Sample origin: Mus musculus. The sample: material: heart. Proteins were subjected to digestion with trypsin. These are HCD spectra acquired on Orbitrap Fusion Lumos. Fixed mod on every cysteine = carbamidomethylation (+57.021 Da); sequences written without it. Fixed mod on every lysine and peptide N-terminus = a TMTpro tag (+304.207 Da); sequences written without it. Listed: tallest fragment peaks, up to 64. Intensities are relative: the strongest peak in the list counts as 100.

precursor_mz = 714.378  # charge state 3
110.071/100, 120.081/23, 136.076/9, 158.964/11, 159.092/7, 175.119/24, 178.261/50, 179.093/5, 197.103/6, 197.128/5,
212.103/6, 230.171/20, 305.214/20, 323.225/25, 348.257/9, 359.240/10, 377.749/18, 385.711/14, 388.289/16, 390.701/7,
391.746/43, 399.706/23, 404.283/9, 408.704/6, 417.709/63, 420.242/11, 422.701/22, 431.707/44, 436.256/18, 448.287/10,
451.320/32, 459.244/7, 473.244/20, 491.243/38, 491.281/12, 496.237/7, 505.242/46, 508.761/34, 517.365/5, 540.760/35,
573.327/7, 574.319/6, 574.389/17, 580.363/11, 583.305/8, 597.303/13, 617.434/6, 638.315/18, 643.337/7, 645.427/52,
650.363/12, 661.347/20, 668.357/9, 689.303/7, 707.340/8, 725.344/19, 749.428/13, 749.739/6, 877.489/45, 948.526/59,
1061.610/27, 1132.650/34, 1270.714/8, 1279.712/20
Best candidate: DAM(ox)SHFAIAGAVTGGLFR, very high
PTMs: oxidation on M3; Elemental formula: C89[13C]7H150N24[15N]2O27S; Calculated monoisotopic mass: 2140.1060 Da; Explained intensity: 49%; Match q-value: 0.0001; Protein: Complex I assembly factor TIMMDC1, mitochondrial (Timmdc1, Q8BUY5); Taxon: Mus musculus; Measured neutral mass: 2140.112 Da
Ions assigned: imm H 110.071 | y10 948.526 | b6(2+) 505.242 | y9 877.489 | b5(2+) 431.707 | b7(2+) 540.760 | y12 1132.650 | y11 1061.610 | y1 175.119 | imm F 120.081 | b5-H2O(2+) 422.701 | y13 1279.712 | b4-CH4SO 661.347 | intact tag 305.214 | b4 725.344 | b3 638.315 | b8(2+) 597.303 | y7 749.428 | b2 491.281 | y6 650.363 | b1 420.242 | b4-H2O 707.340 | b6-H2O(2+) 496.237 | b3-CH4SO 574.319